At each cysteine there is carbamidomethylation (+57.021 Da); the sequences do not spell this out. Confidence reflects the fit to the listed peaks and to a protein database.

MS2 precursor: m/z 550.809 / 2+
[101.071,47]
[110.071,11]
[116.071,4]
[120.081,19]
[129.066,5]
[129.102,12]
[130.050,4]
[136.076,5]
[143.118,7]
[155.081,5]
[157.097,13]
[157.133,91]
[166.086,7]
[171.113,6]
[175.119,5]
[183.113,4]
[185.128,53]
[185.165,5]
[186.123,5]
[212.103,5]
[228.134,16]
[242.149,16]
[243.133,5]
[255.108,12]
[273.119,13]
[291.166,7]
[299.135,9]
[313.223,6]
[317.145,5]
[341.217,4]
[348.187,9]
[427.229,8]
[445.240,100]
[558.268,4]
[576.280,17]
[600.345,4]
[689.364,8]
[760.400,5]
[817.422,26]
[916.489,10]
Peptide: AIVGALMPGGSK
Confidence: 99%
Modifications: none
Calculated mass: 1099.6060 Da
Bond coverage: 8 of 11
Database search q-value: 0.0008
Precursor neutral mass: 1099.603 Da
Annotated peaks: GA-CO internal (101.071) | GA internal (129.066) | y1-H2O (129.102) | PG internal (155.081) | VG internal (157.097) | a2 (157.133) | b2 (185.128) | PGG internal (212.103) | VGA internal (228.134) | GAL internal (242.149) | y3 (291.166) | PGGS internal (299.135) | a4 (313.223) | b4 (341.217) | y4 (348.187) | y5-H2O (427.229) | y5 (445.240) | y6-H2O (558.268) | y6 (576.280) | y7 (689.364) | y8 (760.400) | y9 (817.422) | y10 (916.489)

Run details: Sample source (organism): Synechococcus elongatus PCC 7942 = FACHB-805. The study examines how thylakoid membranes and photosynthetic complexes are formed in the cyanobacterium Synechococcus elongatus PCC 7942. Thylakoid biogenesis was modulated by light: cultures were grown 14 days under growth light or high light, then the high-light culture was moved to low light for 5 days. Thylakoid membrane proteomes were compared across these stages by label-free quantification. Conditions of this sample: strain: PCC 7942; material: isolated thylakoid membranes; genotype: wild type; medium: BG11; treatment: growth light (40 µmol photons m-2 s-1); time: 14 days. The protein sample was treated with trypsin for digestion. Instrument for these spectra: Q Exactive.